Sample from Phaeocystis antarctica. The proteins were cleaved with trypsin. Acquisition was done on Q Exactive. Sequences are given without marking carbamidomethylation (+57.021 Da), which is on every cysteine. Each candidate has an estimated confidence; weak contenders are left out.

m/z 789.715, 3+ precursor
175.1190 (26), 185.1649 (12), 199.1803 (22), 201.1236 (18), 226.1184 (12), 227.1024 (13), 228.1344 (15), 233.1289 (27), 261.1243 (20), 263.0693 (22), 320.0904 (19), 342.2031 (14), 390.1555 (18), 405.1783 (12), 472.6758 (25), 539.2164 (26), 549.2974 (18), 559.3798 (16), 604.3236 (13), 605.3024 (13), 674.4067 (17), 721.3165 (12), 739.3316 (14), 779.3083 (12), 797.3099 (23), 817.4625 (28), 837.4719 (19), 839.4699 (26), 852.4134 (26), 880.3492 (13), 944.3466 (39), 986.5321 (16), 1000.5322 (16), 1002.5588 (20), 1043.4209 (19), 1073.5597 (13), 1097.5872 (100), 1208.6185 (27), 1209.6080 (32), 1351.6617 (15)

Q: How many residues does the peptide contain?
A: Length: 21 residues.

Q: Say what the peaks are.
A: SL internal at 201.1236, QP internal at 226.1184, VQ internal at 228.1344, PY-CO internal at 233.1289, PY internal at 261.1243, b2 at 263.0693, b3 at 320.0904, PYYD internal at 539.2164, y9^2 at 549.2974, y5 at 559.3798, y10-H2O^2 at 604.3236, y6 at 674.4067, PYYDSL internal at 739.3316, b8-H2O at 779.3083, b8 at 797.3099, y7 at 837.4719, b9-CH4SO at 880.3492, b9 at 944.3466, y8 at 1000.5322, b10 at 1043.4209, y9 at 1097.5872, y10-NH3 at 1208.6185

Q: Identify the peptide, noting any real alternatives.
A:
1. M[Oxidation]DGIGYSGM[Oxidation]VVQPYYDSLLVK [high]

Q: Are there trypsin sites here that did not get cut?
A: No missed cleavages.

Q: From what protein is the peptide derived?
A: Pyruvate carboxylase (PANT1444_LOCUS3709, A0A7S0HFK9), residues 406 to 426.

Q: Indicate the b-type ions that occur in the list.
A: b2, b3, b8, b9 and b10.